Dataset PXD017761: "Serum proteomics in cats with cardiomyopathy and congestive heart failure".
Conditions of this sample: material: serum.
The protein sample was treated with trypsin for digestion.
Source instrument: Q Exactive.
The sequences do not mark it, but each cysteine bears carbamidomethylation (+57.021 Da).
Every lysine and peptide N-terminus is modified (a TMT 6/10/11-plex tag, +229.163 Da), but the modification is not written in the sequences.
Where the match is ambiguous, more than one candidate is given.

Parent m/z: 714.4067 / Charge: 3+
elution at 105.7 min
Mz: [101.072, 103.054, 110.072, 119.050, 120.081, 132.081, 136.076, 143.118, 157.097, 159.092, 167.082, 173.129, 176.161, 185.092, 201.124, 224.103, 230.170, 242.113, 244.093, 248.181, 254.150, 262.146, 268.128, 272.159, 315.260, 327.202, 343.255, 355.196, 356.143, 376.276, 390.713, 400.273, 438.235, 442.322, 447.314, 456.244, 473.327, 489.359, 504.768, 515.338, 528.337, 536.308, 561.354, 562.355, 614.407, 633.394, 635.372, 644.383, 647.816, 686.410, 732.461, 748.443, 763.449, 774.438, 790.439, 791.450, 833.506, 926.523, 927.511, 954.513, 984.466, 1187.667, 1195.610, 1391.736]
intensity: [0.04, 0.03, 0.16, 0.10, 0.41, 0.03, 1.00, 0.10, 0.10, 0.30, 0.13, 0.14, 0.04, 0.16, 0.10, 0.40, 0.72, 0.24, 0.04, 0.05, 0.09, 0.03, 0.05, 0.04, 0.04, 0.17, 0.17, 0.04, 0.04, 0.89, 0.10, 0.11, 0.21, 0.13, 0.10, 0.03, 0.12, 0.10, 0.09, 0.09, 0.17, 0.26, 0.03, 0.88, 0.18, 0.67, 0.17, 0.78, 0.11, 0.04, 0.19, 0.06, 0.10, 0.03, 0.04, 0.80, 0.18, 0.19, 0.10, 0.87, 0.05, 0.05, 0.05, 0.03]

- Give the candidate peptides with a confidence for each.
  1. LVSDFYPSGLTVAWK - 99%

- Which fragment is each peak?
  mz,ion
376.276,y1
562.355,y2
633.394,y3
732.461,y4
833.506,y5
343.255,b1
442.322,b2
644.383,b4
791.450,b5
954.513,b6
1195.610,b9
1391.736,b11-H2O
315.260,a1
926.523,a6
157.097,int. PS-CO
167.082,int. PS-H2O
173.129,int. TV-CO
185.092,int. PS
201.124,int. TV
224.103,int. PSG-H2O
242.113,int. PSG
254.150,int. GLT-H2O
272.159,int. GLT
355.196,int. PSGL
456.244,int. PSGLT
120.081,imm(F)
136.076,imm(Y)
159.092,imm(W)
230.170,whole tag